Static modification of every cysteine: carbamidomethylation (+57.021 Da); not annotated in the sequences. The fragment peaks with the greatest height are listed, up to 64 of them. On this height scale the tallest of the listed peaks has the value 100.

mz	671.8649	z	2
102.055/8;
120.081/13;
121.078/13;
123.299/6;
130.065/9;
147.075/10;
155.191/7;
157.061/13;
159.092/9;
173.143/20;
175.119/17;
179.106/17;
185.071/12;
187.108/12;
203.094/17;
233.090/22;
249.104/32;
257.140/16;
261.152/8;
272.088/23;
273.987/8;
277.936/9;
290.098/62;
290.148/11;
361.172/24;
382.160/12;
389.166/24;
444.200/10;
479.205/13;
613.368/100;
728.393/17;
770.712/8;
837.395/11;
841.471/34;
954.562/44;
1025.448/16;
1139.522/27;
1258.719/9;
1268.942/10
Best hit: SSDVLIDPLLDR
Estimated confidence: high
Monoisotopic mass: 1341.7140 Da
Mass error: +0.9 ppm
Share of listed intensity explained: 52%
Backbone bonds with an ion: 7 of 11
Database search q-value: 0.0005
From protein: Phosphatidic acid phosphatase type 2/haloperoxidase domain-containing protein (LOC112281454, A0A2K1KLR3)
Species: Physcomitrium patens
Neutral mass: 1341.715 Da
Cleavage: one end was not made by the enzyme
Order taken from the database: S1-D3, P8-L10
Marked peaks:
102.055/8 (?);
120.081/13 (?);
121.078/13 (?);
123.299/6 (?);
130.065/9 (?);
147.075/10 (a2+);
155.191/7 (?);
157.061/13 (b2-H2O+);
159.092/9 (?);
173.143/20 (?);
175.119/17 (y1+);
179.106/17 (?);
185.071/12 (?);
187.108/12 (?);
203.094/17 (?);
233.090/22 (?);
249.104/32 (?);
257.140/16 (?);
261.152/8 (?);
272.088/23 (b3-H2O+);
273.987/8 (?);
277.936/9 (?);
290.098/62 (b3+);
290.148/11 (y2+);
361.172/24 (a4+);
382.160/12 (?);
389.166/24 (b4+);
444.200/10 (?);
479.205/13 (?);
613.368/100 (y5+);
728.393/17 (y6+);
770.712/8 (?);
837.395/11 (?);
841.471/34 (y7+);
954.562/44 (y8+);
1025.448/16 (?);
1139.522/27 (?);
1258.719/9 (?);
1268.942/10 (?)

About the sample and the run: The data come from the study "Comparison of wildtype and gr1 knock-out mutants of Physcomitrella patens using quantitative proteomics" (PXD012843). The sample was taken from Physcomitrium patens. Conditions of this sample: material: protonema; treatment: high light; time: 1 h; mixed genotypes: wild type background (plastid roGFP2 sensor line) and gr1 knockout. Proteins were digested with trypsin. Fragmentation by HCD; spectra measured on Q Exactive.